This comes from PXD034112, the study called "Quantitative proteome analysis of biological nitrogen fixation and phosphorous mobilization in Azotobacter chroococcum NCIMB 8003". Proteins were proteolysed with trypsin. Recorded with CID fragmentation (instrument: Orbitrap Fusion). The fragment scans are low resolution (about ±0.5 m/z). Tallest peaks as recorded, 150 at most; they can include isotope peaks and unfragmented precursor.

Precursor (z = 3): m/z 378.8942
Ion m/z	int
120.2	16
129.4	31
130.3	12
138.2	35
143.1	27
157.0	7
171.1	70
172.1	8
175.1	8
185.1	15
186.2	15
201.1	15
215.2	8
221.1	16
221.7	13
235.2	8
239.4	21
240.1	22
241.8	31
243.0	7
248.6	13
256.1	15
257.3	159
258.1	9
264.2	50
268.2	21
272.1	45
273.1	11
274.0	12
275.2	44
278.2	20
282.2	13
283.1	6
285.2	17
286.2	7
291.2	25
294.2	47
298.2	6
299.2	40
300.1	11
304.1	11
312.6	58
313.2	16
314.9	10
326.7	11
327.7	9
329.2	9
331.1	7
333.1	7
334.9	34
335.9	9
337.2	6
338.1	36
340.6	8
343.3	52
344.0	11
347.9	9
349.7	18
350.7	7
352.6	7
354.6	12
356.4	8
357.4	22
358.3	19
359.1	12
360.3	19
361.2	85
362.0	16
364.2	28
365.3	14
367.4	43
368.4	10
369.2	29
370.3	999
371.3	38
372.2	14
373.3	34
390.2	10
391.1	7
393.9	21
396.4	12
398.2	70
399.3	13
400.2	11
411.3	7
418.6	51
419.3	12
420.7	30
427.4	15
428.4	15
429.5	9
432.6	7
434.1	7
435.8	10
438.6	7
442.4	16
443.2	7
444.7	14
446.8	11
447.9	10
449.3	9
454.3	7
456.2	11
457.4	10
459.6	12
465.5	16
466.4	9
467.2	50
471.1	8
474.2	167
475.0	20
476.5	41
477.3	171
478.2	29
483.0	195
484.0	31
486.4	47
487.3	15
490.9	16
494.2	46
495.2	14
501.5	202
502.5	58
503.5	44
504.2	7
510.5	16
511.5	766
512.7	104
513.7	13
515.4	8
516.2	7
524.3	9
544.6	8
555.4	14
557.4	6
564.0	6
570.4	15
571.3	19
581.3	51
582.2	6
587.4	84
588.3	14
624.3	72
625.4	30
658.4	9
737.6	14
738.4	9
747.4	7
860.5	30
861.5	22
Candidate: LGQVLFSDKK (99%)
Calculated mass: 1133.6445 Da; Error: +14.4 ppm; Matched intensity: 54%; Backbone bonds with an ion: 7 of 9; Residues the ladder does not order: S7-D8
Explained peaks: 138.2: y2^2, 143.1: a2, 171.1: b2, 257.3: y2-H2O, 275.2: y2, 299.2: b3, 361.2: y6-NH3^2, 370.3: a4, 398.2: b4, 399.3: b4+i, 474.2: y8-H2O^2 or y8-NH3^2, 477.3: y4, 478.2: y4+i, 483.0: y8^2, 511.5: y9^2, 624.3: y5, 625.4: y5+i, 860.5: b8, 861.5: b8+i